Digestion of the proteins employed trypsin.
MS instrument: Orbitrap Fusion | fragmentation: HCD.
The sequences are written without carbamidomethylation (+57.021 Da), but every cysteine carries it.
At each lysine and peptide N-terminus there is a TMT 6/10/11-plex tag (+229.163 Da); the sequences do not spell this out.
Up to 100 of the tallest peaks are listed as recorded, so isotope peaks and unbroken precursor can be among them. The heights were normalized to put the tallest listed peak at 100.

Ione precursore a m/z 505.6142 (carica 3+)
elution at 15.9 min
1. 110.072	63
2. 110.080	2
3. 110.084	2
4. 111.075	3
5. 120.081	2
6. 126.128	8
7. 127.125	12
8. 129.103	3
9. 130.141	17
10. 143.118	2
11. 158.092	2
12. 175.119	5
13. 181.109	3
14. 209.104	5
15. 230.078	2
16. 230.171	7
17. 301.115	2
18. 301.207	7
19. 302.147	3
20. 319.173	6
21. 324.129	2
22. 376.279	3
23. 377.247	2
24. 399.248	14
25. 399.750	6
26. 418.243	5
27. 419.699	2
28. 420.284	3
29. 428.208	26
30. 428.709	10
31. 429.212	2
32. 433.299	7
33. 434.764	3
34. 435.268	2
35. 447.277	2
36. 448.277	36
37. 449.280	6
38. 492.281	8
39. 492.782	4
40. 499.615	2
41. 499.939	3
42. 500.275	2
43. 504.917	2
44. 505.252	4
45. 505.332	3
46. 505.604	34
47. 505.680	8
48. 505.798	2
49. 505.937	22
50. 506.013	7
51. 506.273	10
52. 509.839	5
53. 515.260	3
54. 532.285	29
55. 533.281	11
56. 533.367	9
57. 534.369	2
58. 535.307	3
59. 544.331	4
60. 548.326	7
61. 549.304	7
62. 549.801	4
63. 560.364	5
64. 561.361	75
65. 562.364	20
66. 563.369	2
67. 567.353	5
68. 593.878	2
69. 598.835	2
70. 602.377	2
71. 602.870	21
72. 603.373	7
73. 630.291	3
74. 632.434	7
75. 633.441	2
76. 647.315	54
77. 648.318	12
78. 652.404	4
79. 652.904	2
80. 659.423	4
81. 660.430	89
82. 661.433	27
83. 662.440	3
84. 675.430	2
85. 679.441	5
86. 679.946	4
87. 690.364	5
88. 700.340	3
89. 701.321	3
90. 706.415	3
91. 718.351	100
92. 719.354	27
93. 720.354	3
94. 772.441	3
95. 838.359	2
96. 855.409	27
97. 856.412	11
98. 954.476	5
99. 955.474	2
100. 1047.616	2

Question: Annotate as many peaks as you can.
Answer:
* 110.072 = immonium H
* 111.075 = immonium H M+1
* 120.081 = immonium F
* 126.128 = reporter
* 127.125 = reporter
* 130.141 = reporter
* 158.092 = y(1)-NH3
* 175.119 = y(1)
* 181.109 = internal HA-CO
* 209.104 = internal HA
* 230.078 = internal DN
* 230.171 = cleaved tag
* 301.115 = internal ADN
* 301.207 = b(1)
* 302.147 = y(3)-NH3
* 319.173 = y(3)
* 324.129 = internal HAD
* 399.248 = b(5)^2
* 399.750 = b(5)^2 M+1
* 418.243 = y(4)
* 419.699 = y(8)-NH3^2
* 420.284 = a(2)
* 428.208 = y(8)^2
* 428.709 = y(8)^2 M+1
* 429.212 = y(8)^2 M+2
* 434.764 = b(6)^2
* 435.268 = b(6)^2 M+1
* 448.277 = b(2)
* 449.280 = b(2) M+1
* 492.281 = b(7)^2
* 492.782 = b(7)^2 M+1
* 499.615 = precursor-H2O^3
* 499.939 = precursor-NH3^3
* 500.275 = precursor-NH3^3 M+1
* 515.260 = y(5)-NH3
* 532.285 = y(5)
* 533.367 = a(3)
* 534.369 = a(3) M+1
* 549.304 = b(8)^2
* 549.801 = b(8)^2 M+1
* 561.361 = b(3)
* 562.364 = b(3) M+1
* 563.369 = b(3) M+2
* 598.835 = b(9)^2
* 630.291 = y(6)-NH3
* 632.434 = a(4)
* 633.441 = a(4) M+1
* 647.315 = y(6)
* 648.318 = y(6) M+1
* 660.430 = b(4)
* 661.433 = b(4) M+1
* 662.440 = b(4) M+2
* 700.340 = y(7)-H2O
* 701.321 = y(7)-NH3
* 718.351 = y(7)
* 719.354 = y(7) M+1
* 720.354 = y(7) M+2
* 855.409 = y(8)
* 856.412 = y(8) M+1
* 954.476 = y(9)
* 955.474 = y(9) M+1

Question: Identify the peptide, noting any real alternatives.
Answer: AFIVHADNVGSR
Confidence: near certain

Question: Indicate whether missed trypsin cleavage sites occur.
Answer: No, none.